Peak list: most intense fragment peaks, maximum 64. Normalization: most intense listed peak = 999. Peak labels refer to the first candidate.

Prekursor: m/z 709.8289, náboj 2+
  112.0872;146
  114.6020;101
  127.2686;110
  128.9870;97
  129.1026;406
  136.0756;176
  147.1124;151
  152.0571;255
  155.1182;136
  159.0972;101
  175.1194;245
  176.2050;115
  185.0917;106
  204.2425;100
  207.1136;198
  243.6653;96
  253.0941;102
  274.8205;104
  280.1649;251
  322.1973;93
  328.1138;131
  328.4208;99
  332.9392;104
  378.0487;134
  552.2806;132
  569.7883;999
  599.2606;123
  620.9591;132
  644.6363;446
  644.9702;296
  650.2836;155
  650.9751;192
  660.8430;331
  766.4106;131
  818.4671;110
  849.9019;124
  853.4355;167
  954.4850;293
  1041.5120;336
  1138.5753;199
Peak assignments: 112.0872 = imm(R-NH3), 175.1194 = y1, 253.0941 = a2, 280.1649 = b3-H3PO4, 569.7883 = y11++, 660.8430 = parent-H3PO4++, 766.4106 = y7, 853.4355 = y8, 954.4850 = y9, 1041.5120 = y10, 1138.5753 = y11
Suggested sequence: S[Phospho]LPSTSSTSSTKR
Probability: 99%
PTMs: phosphorylation on S1 | Molecular formula: C53H96N17O26P | Monoisotopic mass: 1417.6450 Da | Error: -1.2 ppm | Bond coverage: 6 of 12 | Protein's organism: Homo sapiens | Observed mass: 1417.643 Da | Stretches of unproven order: S1-L2, S7-K12

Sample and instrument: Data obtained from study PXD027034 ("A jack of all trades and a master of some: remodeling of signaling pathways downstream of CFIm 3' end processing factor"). Sample organism: Homo sapiens. Conditions of this sample: material: cultured cells (cell line). Instrument | Q Exactive HF.